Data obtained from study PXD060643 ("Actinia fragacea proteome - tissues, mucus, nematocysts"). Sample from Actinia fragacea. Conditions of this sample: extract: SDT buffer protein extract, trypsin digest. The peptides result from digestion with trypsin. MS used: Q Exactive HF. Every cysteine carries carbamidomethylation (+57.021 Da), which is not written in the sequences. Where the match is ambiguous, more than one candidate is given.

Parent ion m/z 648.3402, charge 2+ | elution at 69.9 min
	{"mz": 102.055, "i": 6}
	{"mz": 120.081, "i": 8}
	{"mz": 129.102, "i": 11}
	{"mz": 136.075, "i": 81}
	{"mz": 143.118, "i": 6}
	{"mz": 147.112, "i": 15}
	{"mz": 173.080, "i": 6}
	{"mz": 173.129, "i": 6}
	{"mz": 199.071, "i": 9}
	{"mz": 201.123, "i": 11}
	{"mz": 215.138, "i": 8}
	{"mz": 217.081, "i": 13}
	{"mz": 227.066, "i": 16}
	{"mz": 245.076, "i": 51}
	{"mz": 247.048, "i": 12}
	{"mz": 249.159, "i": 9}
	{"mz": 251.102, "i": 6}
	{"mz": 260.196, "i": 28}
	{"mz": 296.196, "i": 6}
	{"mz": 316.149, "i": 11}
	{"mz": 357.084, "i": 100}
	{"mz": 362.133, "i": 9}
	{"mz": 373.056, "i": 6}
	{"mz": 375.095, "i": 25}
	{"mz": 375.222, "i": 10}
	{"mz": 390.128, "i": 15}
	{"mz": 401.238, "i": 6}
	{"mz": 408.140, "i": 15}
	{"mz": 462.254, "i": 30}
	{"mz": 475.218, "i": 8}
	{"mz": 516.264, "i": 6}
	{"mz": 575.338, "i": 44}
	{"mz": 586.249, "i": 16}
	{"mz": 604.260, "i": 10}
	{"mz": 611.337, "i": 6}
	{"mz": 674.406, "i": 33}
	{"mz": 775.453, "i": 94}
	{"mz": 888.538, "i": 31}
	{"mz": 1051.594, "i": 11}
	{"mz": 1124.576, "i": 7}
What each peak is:
mz,ion
147.112,y1 +K
260.196,y2 +L
375.222,y3 +D
462.254,y4 +S
575.338,y5 +L
674.406,y6 +V
775.453,y7 +T
888.538,y8 +L
1051.594,y9 +Y
245.076,b2 +ED
408.140,b3 +Y
129.102,y1-H2O
227.066,b2-H2O
390.128,b3-H2O
604.260,b5-H2O
102.055,a1
217.081,a2
173.129,internal TV-CO
201.123,internal TV
215.138,internal LT
316.149,internal LSD
401.238,internal TVLS
136.075,imm. Y
Top candidate: EDYLTVLSDLK, very high, 99%
Elemental formula: C58H94N12O21 | Calculated monoisotopic mass: 1294.6656 Da | Precursor mass error: +0.2 ppm | Explained intensity: 69% | Cleavages seen: 9 of 10 | Precursor neutral mass: 1294.666 Da